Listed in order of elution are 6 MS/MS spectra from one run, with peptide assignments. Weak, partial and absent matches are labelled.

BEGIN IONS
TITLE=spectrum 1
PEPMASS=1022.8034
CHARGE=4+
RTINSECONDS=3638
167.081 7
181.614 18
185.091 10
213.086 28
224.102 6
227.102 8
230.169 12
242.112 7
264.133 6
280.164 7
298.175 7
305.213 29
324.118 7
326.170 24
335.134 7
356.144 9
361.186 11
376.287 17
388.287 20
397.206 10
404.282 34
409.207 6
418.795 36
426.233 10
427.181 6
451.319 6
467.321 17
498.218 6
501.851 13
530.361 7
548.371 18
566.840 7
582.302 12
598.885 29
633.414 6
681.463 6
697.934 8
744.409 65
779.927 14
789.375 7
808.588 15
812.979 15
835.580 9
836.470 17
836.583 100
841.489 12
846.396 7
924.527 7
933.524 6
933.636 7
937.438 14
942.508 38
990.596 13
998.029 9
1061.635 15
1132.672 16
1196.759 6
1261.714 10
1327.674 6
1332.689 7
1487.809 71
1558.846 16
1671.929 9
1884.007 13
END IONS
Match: [TMTpro]-VK[TMTpro]PPPS[Phospho]PTTEGPSLQPDLAPEEAAGTQRPK[TMTpro] (98%)
Order not fixed by the main ion series: P4-Q15, P16-D17, P20-E21, G25-R28
Peak labels: 167.081 [internal-PS-H2O], 185.091 [internal-PS], 213.086 [internal-PD], 224.102 [internal-GPS-H2O], 227.102 [internal-PE], 242.112 [internal-GPS], 280.164 [internal-PSL-H2O], 298.175 [internal-PSL], 305.213 [whole tag], 326.170 [internal-PDL], 356.144 [internal-PEE], 376.287 [a1+], 397.206 [internal-PDLA], 404.282 [b1+], 418.795 [b2++], 426.233 [internal-PSLQ], 427.181 [internal-APEE], 451.319 [y1+], 467.321 [b3++], 498.218 [internal-PEEAA], 530.361 [y2-H2O+], 548.371 [y2+], 566.840 [y8++], 598.885 [b6-H3PO4++], 697.934 [b8-H3PO4++], 744.409 [y11++], 779.927 [y12++], 808.588 [a2+], 812.979 [b10-H3PO4++], 836.470 [y13++], 836.583 [b2+], 841.489 [b11-H3PO4++], 933.524 [b13-H3PO4++], 933.636 [b3+], 942.508 [y15++], 990.596 [y6+], 998.029 [y16-NH3++], 1061.635 [y7+], 1132.672 [y8+], 1196.759 [b6-H3PO4+], 1261.714 [y9+], 1487.809 [y11+], 1558.846 [y12+], 1671.929 [y13+], 1884.007 [y15+]

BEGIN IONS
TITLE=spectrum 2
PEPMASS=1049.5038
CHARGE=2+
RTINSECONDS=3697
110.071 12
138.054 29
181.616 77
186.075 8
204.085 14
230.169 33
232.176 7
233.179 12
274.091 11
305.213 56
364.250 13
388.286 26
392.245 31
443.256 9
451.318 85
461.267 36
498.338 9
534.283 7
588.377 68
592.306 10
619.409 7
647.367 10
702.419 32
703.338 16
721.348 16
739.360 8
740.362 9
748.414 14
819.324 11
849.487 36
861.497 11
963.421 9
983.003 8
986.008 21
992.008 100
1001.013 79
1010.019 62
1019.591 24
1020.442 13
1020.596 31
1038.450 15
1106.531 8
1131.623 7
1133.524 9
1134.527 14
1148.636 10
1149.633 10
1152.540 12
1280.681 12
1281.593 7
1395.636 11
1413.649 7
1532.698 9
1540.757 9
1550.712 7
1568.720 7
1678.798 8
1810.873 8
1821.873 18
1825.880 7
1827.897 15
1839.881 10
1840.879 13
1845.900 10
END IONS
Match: [TMTpro]-SS[Phospho]MEMEGIFNHK[TMTpro] (98%)
Order not fixed by the main ion series: S2-E4, G7-I8
Peak labels: 110.071 [immonium H], 305.213 [whole tag], 364.250 [a1+], 392.245 [b1+], 451.318 [y1+], 461.267 [b2-H3PO4+], 588.377 [y2+], 592.306 [b3-H3PO4+], 702.419 [y3+], 721.348 [b4-H3PO4+], 819.324 [b4+], 849.487 [y4+], 1019.591 [y6+], 1038.450 [b7-H3PO4+], 1148.636 [y7+], 1149.633 [y7+ isotope]

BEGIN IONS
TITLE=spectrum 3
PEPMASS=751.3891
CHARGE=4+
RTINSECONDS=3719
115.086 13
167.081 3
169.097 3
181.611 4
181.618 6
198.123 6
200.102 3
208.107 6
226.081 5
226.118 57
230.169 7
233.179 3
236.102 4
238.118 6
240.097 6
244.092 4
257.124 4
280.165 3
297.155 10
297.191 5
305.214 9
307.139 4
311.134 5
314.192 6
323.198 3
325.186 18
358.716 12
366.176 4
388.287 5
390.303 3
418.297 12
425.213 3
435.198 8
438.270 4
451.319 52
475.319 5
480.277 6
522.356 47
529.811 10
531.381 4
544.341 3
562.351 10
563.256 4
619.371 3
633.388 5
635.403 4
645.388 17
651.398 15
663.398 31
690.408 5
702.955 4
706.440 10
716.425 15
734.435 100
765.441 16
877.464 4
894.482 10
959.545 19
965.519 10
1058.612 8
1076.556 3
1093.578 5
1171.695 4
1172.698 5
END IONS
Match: [TMTpro]-LGSTAPQVLSTSS[Phospho]PAQQAENEAK[TMTpro] (60%); else [TMTpro]-LGSTAPQVLS[Phospho]TSSPAQQAENEAK[TMTpro] (15%); else [TMTpro]-LGSTAPQVLSTS[Phospho]SPAQQAENEAK[TMTpro] (15%); else [TMTpro]-LGSTAPQVLST[Phospho]SSPAQQAENEAK[TMTpro] (5%)
Positional isomers that this scan does not fully resolve.
Peak labels, assuming the first: 169.097 [internal-AP], 198.123 [internal-PQ-CO], 200.102 [internal-AQ], 226.081 [internal-EN-H2O], 226.118 [internal-PQ], 244.092 [internal-EN], 257.124 [internal-QQ], 297.155 [internal-APQ], 305.214 [whole tag], 325.186 [internal-PQV], 390.303 [a1+], 418.297 [b1+], 425.213 [internal-PAQQ], 438.270 [internal-PQVL], 451.319 [y1+], 475.319 [b2+], 522.356 [y2+], 544.341 [b3-H2O+], 562.351 [b3+], 633.388 [y3-H2O+], 635.403 [a4+], 645.388 [b4-H2O+], 651.398 [y3+], 663.398 [b4+], 706.440 [a5+], 716.425 [b5-H2O+], 734.435 [b5+], 765.441 [y4+], 877.464 [y5-NH3+], 894.482 [y5+], 959.545 [b7+], 965.519 [y6+], 1058.612 [b8+], 1076.556 [y7-NH3+], 1093.578 [y7+], 1171.695 [b9+], 1172.698 [b9+ isotope]

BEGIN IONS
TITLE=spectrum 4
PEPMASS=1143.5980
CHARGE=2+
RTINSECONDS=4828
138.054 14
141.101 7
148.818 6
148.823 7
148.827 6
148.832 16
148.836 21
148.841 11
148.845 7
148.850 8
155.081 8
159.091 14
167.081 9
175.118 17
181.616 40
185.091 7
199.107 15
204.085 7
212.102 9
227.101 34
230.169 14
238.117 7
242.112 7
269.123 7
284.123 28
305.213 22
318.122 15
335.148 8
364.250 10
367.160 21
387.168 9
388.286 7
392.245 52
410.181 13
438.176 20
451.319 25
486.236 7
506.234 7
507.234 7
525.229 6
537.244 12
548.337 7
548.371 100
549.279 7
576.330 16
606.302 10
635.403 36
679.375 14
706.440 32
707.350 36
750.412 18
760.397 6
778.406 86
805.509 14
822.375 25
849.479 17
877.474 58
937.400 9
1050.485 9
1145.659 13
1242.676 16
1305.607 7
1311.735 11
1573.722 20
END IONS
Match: [TMTpro]-SPSMAVPS[Phospho]PGWVASPK[TMTpro] (99%)
Order not fixed by the main ion series: P2-S3, M4-A5, P7-S8, P9-W11
Peak labels: 155.081 [internal-PG], 159.091 [immonium W], 167.081 [internal-PS-H2O], 185.091 [internal-PS], 305.213 [whole tag], 364.250 [a1+], 387.168 [internal-PSMA], 392.245 [b1+], 451.319 [y1+], 486.236 [internal-PSMAV], 548.337 [a3+], 548.371 [y2+], 576.330 [b3+], 635.403 [y3+], 706.440 [y4+], 750.412 [a5+], 760.397 [b5-H2O+], 778.406 [b5+], 805.509 [y5+], 849.479 [a6+], 877.474 [b6+], 1145.659 [y8+], 1311.735 [y10-H3PO4+]

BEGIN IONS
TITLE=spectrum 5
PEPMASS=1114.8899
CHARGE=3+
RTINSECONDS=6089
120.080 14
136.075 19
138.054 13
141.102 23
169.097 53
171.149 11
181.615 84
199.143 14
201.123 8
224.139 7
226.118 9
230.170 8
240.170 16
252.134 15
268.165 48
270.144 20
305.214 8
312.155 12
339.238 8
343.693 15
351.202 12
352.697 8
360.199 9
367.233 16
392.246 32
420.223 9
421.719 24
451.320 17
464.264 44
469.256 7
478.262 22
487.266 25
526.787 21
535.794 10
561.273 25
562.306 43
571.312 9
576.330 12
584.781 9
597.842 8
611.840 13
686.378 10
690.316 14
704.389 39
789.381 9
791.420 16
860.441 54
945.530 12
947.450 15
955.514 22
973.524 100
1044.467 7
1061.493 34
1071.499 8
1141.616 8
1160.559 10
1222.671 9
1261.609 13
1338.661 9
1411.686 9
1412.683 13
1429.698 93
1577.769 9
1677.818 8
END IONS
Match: [TMTpro]-SPSQSS[Phospho]LPAVVVETFPATVNGTVEGGSGAGR (95%)
Order not fixed by the main ion series: P2-S3, S6-L7, P8-V10, V11-E13, T14-F15, P16-A17, G21-T22, G25-S27, G28-R31
Peak labels: 120.080 [immonium F], 141.102 [internal-PA-CO], 169.097 [internal-PA], 171.149 [internal-VV-CO], 199.143 [internal-VV], 201.123 [internal-TV], 252.134 [internal-PAT-H2O], 268.165 [internal-PAV], 270.144 [internal-PAT], 305.214 [whole tag], 360.199 [y4+], 367.233 [internal-PAVV], 392.246 [b1+], 561.273 [y7+], 576.330 [b3+], 686.378 [b4-H2O+], 690.316 [y8+], 704.389 [b4+], 789.381 [y9+], 791.420 [b5+], 860.441 [b6-H3PO4+], 947.450 [y11+], 973.524 [b7-H3PO4+], 1044.467 [y12-NH3+], 1061.493 [y12+], 1071.499 [b7+], 1141.616 [b9-H3PO4+], 1160.559 [y13+], 1261.609 [y14+], 1338.661 [b10+], 1411.686 [y16-H2O+], 1412.683 [y16-NH3+], 1429.698 [y16+], 1677.818 [y18+]

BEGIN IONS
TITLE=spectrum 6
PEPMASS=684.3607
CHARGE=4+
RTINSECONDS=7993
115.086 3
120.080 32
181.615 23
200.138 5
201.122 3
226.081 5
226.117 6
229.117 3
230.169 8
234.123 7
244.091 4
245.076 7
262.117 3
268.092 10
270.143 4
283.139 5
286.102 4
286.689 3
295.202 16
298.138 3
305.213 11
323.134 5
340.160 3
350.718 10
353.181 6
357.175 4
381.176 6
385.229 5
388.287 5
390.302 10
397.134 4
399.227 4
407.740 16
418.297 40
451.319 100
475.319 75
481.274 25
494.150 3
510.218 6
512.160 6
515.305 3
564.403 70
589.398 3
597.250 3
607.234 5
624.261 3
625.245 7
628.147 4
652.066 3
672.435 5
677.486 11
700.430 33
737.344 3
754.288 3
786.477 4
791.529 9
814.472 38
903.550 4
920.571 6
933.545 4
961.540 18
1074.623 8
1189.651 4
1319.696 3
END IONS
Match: [TMTpro]-LGPQNFIDETS[Phospho]DIENLLK[TMTpro] (60%); else [TMTpro]-LGPQNFIDET[Phospho]SDIENLLK[TMTpro] (35%)
Positional isomers that this scan does not fully resolve.
Peak labels, assuming the first: 120.080 [immonium F], 201.122 [internal-ID-CO], 226.081 [internal-EN-H2O], 226.117 [internal-PQ], 229.117 [internal-ID], 234.123 [internal-NF-CO], 244.091 [internal-EN], 245.076 [internal-DE], 262.117 [internal-NF], 283.139 [internal-GPQ], 305.213 [whole tag], 340.160 [internal-PQN], 357.175 [internal-IEN], 390.302 [a1+], 418.297 [b1+], 451.319 [y1+], 475.319 [b2+], 564.403 [y2+], 672.435 [a4+], 677.486 [y3+], 700.430 [b4+], 786.477 [a5+], 791.529 [y4+], 814.472 [b5+], 903.550 [y5-NH3+], 920.571 [y5+], 933.545 [a6+], 961.540 [b6+], 1074.623 [b7+], 1189.651 [b8+]

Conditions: Taxonomy: Homo sapiens. The sample: strain: RPE1; material: cells; tmt mix: wild type and Cdh1 mutant, barasertib and untreated. Enzyme used for proteolysis: trypsin. Spectra were acquired by HCD fragmentation; the instrument was Orbitrap Eclipse.